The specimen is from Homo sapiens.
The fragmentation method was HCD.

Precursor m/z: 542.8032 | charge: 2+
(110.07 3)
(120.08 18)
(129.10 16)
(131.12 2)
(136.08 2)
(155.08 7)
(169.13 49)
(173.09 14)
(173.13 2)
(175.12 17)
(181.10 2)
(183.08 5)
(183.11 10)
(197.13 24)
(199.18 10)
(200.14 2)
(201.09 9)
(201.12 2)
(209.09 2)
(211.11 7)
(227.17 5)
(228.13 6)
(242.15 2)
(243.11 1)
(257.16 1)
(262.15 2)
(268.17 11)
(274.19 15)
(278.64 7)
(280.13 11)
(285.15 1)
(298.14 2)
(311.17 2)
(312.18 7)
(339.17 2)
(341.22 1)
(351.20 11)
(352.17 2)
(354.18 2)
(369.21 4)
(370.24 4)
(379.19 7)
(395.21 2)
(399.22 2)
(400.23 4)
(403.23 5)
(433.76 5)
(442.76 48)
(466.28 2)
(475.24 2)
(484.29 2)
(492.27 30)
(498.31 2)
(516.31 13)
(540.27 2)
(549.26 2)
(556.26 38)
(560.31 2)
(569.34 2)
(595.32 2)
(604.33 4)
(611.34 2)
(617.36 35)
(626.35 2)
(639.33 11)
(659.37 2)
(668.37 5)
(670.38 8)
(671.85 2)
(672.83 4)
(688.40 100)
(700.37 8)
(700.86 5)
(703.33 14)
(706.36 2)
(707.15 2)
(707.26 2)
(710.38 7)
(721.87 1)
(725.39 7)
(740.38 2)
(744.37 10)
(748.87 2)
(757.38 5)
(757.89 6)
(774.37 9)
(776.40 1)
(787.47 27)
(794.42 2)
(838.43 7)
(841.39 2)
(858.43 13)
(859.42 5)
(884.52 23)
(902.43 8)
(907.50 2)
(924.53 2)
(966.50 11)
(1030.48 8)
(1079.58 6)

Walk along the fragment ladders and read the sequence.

The precursor at m/z 542.8032, charge 2+, has a neutral mass of 1083.592 Da.

The y-ion series, read from the C-terminus, with a start of 19.018 (water plus a proton):
y1 175.12: +156.10 = R
y2 274.19: +99.07 = V
y3 403.23: +129.04 = E
y4 516.31: +113.08 = L/I
y5 617.36: +101.05 = T
y6 688.40: +71.04 = A
y7 787.47: +99.07 = V
y8 884.52: +97.05 = P
Going from the last y ion to the whole peptide (MH+): 200.08 = possibly A + E

b series from the N-terminal end, starting value H+ (1.007):
b2 201.09: +200.08 = possibly A + E
b3 298.14: +97.05 = P

These singly charged ions give only part of the sequence: [200.08 Da]PVATLEVR. L = Leu or Ile.

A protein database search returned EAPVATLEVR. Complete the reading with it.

- EA: calculated 200.080, observed 200.08
Its calculated mass is 1083.592 Da, and the precursor gives 1083.592.

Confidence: very high
Peaks accounted for:
  175.12 y1
  274.19 y2
  403.23 y3
  516.31 y4
  617.36 y5
  688.40 y6
  787.47 y7
  884.52 y8
  442.76 y8^2
  201.09 b2
  298.14 b3
  257.16 y2-17
  498.31 y4-18
  433.76 y8-18^2
  183.08 b2-18
  280.13 b3-18
  379.19 b4-18
  173.09 a2
  169.13 internal PV-28
  197.13 internal PV
  268.17 internal APV
  369.21 internal PVAT
  611.34 internal PVATLE